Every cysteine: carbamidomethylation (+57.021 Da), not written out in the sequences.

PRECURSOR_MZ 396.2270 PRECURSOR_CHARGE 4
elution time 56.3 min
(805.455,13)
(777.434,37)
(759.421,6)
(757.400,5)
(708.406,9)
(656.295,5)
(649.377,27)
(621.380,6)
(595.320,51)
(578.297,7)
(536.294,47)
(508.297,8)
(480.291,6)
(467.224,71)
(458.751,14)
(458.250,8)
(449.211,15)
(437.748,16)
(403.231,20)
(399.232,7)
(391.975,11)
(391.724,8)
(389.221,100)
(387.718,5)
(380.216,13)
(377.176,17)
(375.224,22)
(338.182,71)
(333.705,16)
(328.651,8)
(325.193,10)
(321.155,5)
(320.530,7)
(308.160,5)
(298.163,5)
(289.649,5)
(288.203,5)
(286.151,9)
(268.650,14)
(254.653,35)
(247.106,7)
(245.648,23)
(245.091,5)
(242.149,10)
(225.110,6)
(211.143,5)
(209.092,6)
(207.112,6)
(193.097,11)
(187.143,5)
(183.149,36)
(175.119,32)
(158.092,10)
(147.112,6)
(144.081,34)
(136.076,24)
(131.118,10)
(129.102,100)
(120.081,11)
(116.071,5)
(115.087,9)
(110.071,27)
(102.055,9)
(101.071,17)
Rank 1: ERLHLQPIKEYR (prob. 0.99)
Formula: C71H116N22O19 | Calculated mass: 1580.8787 Da | Precursor error: +0.1 ppm | Explained intensity: 67% | Protein: Ryanodine receptor 1 (Ryr1, E9PZQ0) | Residues whose order the peaks leave open: E1-R2
Ion assignments:
175.119  y1
338.182  y2
467.224  y3
595.320  y4
298.163  y4²⁺
708.406  y5
805.455  y6
403.231  y6²⁺
286.151  b2
399.232  b3
536.294  b4
268.650  b4²⁺
649.377  b5
325.193  b5²⁺
777.434  b6
389.221  b6²⁺
437.748  b7²⁺
158.092  y1-NH3
321.155  y2-NH3
449.211  y3-H2O
225.110  y3-H2O²⁺
578.297  y4-NH3
289.649  y4-NH3²⁺
458.751  y7-NH3²⁺
759.421  b6-H2O
380.216  b6-H2O²⁺
102.055  a1
508.297  a4
621.380  a5
391.724  parent-H2O⁴⁺
183.149  internal-PI-CO
211.143  internal-PI
242.149  internal-LQ
101.071  imm(Q)
110.071  imm(H)
136.076  imm(Y)
391.975  parent-H2O⁴⁺ iso1

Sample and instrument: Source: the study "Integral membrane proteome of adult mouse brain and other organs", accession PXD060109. Sample organism: Mus musculus. Label-free quantitative proteomics of integral membrane fractions from brain and other organs of adult wild-type mice, used to compare the abundance of calcium transport systems (PMCA, NCX, SERCA) across tissues. There is one run per tissue. Conditions of this sample: genotype: wild type; material: skeletal muscle; extract: integral membrane fraction (carbonate-extracted); time: adult. Enzyme used for proteolysis: trypsin.